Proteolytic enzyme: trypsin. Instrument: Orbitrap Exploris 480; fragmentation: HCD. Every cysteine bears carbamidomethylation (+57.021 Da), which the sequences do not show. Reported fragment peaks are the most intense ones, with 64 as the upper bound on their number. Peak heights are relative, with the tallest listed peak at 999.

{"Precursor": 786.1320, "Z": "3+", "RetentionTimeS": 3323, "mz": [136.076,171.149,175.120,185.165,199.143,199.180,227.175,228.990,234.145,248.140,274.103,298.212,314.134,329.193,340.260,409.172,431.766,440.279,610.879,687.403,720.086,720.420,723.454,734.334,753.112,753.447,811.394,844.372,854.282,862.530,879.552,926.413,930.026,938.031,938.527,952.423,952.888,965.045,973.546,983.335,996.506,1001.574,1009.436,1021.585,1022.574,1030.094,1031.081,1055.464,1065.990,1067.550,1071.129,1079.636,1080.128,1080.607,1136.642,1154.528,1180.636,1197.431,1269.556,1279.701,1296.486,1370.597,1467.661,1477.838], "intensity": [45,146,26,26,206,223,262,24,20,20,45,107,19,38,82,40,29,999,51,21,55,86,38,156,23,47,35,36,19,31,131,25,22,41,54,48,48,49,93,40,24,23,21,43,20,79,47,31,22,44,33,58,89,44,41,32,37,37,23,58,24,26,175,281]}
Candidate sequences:
1. VVVIAATNRPDIIDPALLRPGR (45%)
2. VVVIAATNRPDILDPALLRPGR (45%)
The I/L forms fit the peaks equally well.
Neutral mass: 2355.374 Da
Fragment ions for the leading candidate: y8++ 440.279, b14 1477.838, int. II 227.175, int. II-CO 199.180, b2 199.143, a2 171.149, y8 879.552, b3 298.212, y18++ 973.546, y20++ isotope 1080.128, y20+++ isotope 720.420, y19++ 1030.094, y20++ 1079.636, y20+++ 720.086, y17++ isotope 938.527, y11++ 610.879, y18-NH3++ 965.045, y21+++ isotope 753.447, y19-NH3++ 1021.585, b11 1136.642, y17++ 938.031, y3 329.193, y8-NH3 862.530, y8-NH3++ 431.766, y1 175.120, y21+++ 753.112